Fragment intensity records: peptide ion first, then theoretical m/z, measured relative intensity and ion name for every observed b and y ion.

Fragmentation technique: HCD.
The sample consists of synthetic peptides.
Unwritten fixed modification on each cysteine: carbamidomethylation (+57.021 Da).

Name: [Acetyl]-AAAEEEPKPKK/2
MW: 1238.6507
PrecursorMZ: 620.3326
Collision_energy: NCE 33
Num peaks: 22
147.113 20 y1
185.092 100 b2
256.129 63 b3
275.208 7 y2
299.208 2 y5 2+
372.261 69 y3
385.172 25 b4
428.250 5 y7 2+
492.772 12 y8 2+
500.355 6 y4
514.214 11 b5
528.290 28 y9 2+
563.809 25 y10 2+
597.408 62 y5
643.257 2 b6
726.451 14 y6
855.493 38 y7
965.457 1 b9
984.536 45 y8
1055.573 24 y9
1093.552 7 b10
1126.610 7 y10

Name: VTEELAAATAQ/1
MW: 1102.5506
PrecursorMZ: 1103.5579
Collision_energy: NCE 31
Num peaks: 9
147.076 44 y1
201.123 26 b2
218.114 50 y2
319.161 26 y3
459.209 73 b4
572.293 33 b5
643.330 94 b6
714.367 100 b7
785.404 42 b8

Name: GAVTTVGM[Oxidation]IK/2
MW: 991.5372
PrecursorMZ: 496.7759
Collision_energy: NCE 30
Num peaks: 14
129.066 11 b2
147.113 6 y1
228.134 26 b3
260.197 7 y2
329.182 16 b4
332.689 2 y6 2+
383.212 3 y7 2+
407.232 4 y3
430.230 2 b5
464.254 42 y4
563.322 43 y5
664.370 67 y6
765.417 100 y7
864.486 9 y8

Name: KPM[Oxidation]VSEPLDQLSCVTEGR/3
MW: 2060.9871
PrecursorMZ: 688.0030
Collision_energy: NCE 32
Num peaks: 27
175.119 6 y1
226.155 3 b2
232.140 18 y2
344.670 1 b6 2+
361.183 9 y3
373.190 1 b3
393.197 12 b7 2+
404.685 2 y7 2+
449.739 2 b8 2+
462.231 34 y4
472.259 5 b4
507.252 9 b9 2+
559.291 3 b5
561.299 24 y5
571.282 7 b10 2+
627.824 4 b11 2+
671.340 3 b12 2+
688.333 81 b6
721.330 34 y6
785.386 5 b7
808.362 100 y7
898.470 20 b8
921.446 25 y8
1013.497 16 b9
1049.504 8 y9
1141.556 12 b10
1164.531 9 y10